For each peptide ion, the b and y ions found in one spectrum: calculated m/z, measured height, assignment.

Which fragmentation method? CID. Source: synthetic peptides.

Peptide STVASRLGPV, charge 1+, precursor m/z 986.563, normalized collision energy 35
359.193 9 [b4]
385.245 3 [y4]
446.225 4 [b5]
541.346 9 [y5]
602.326 100 [b6]
628.378 10 [y6]
699.415 13 [y7]
715.410 23 [b7]
772.431 34 [b8]
798.483 15 [y8]
869.484 29 [b9]
899.531 4 [y9]

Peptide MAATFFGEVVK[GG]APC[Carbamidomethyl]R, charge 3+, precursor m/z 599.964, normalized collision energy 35
175.119 6 [y1]
203.085 16 [b2]
216.605 1 [y3^2]
274.122 13 [b3]
335.150 2 [y2]
373.192 27 [y5^2]
375.170 8 [b4]
422.727 22 [y6^2]
432.202 71 [y3]
472.261 11 [y7^2]
503.239 60 [y4]
522.238 6 [b5]
536.782 3 [y8^2]
565.293 17 [y9^2]
638.827 21 [y10^2]
648.326 6 [b11^2]
669.307 5 [b6]
683.845 3 [b12^2]
712.361 57 [y11^2]
726.328 2 [b7]
732.371 2 [b13^2]
745.377 28 [y5]
762.885 30 [y12^2]
798.404 100 [y13^2]
812.387 1 [b14^2]
833.922 91 [y14^2]
844.446 14 [y6]
855.371 10 [b8]
943.514 4 [y7]
954.439 10 [b9]
1053.507 9 [b10]
1129.578 1 [y9]

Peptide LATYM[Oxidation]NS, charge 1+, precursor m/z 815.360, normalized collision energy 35
286.176 8 [b3]
367.128 75 [y3]
449.239 13 [b4]
530.192 43 [y4]
596.275 63 [b5]
631.239 100 [y5]
702.276 7 [y6]
710.318 70 [b6]

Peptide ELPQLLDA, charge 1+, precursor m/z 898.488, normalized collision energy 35
468.245 2 [b4]
581.329 20 [b5]
656.361 100 [y6]
694.413 81 [b6]
809.440 25 [b7]

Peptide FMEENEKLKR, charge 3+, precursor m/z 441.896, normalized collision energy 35
175.119 39 [y1]
208.653 41 [y3^2]
272.700 1 [y4^2]
279.116 17 [b2]
303.214 57 [y2]
337.221 2 [y5^2]
394.243 2 [y6^2]
408.159 15 [b3]
416.298 100 [y3]
454.695 7 [b7^2]
458.764 1 [y7^2]
511.237 7 [b8^2]
523.285 5 [y8^2]
537.201 14 [b4]
544.393 2 [y4]
575.284 6 [b9^2]
588.806 40 [y9^2]
651.244 2 [b5]
780.287 7 [b6]
908.382 12 [b7]
1021.466 3 [b8]

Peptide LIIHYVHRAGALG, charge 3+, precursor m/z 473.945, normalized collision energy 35
189.123 3 [y2]
227.175 8 [b2]
341.193 6 [y7^2]
370.229 1 [b6^2]
388.219 2 [y5]
390.727 2 [y8^2]
438.758 4 [b7^2]
516.809 16 [b8^2]
540.789 10 [y10^2]
544.320 4 [y6]
552.327 2 [b9^2]
580.838 74 [b10^2]
597.331 71 [y11^2]
616.357 59 [b11^2]
653.873 100 [y12^2]
672.899 33 [b12^2]
681.379 3 [y7]
780.448 1 [y8]
943.511 4 [y9]
1032.610 3 [b8]

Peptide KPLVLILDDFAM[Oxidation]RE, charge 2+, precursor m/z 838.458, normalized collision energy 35
304.162 13 [y2]
339.239 13 [b3]
438.307 30 [b4]
451.197 9 [y3]
522.234 13 [y4]
551.392 48 [b5]
664.476 70 [b6]
669.302 91 [y5]
764.931 39 [b13^2]
774.411 30 [y13^2]
777.560 65 [b7]
784.329 96 [y6]
892.587 65 [b8]
899.356 70 [y7]
1007.614 61 [b9]
1012.440 100 [y8]
1125.525 78 [y9]
1154.682 9 [b10]
1225.719 9 [b11]
1238.609 65 [y10]
1337.677 39 [y11]
1450.761 22 [y12]
1547.814 9 [y13]

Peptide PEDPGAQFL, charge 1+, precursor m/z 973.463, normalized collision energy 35
342.130 4 [b3]
407.229 2 [y3]
478.266 1 [y4]
496.204 2 [b5]
567.241 16 [b6]
632.340 100 [y6]
695.299 54 [b7]
747.367 26 [y7]
842.368 78 [b8]

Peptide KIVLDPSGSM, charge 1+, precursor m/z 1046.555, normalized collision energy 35
341.255 1 [b3]
454.339 5 [b4]
478.197 30 [y5]
569.366 100 [b5]
593.224 11 [y6]
666.419 1 [b6]
706.308 7 [y7]
753.451 7 [b7]
805.376 6 [y8]
810.472 10 [b8]
897.504 32 [b9]
918.460 5 [y9]

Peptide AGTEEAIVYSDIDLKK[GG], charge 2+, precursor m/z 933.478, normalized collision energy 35
359.156 2 [b4]
389.251 10 [y2]
488.199 3 [b5]
502.335 15 [y3]
559.236 10 [b6]
597.822 1 [y9^2]
617.362 15 [y4]
654.364 23 [y10^2]
672.320 17 [b7]
689.882 3 [y11^2]
730.446 18 [y5]
754.404 8 [y12^2]
771.388 20 [b8]
803.404 3 [b15^2]
818.925 6 [y13^2]
845.473 24 [y6]
869.449 13 [y14^2]
897.960 8 [y15^2]
1021.484 4 [b10]
1095.568 100 [y8]
1136.511 6 [b11]
1194.636 79 [y9]
1249.595 4 [b12]
1307.721 25 [y10]
1364.622 5 [b13]
1378.758 12 [y11]
1477.706 2 [b14]
1507.800 3 [y12]
1605.801 3 [b15]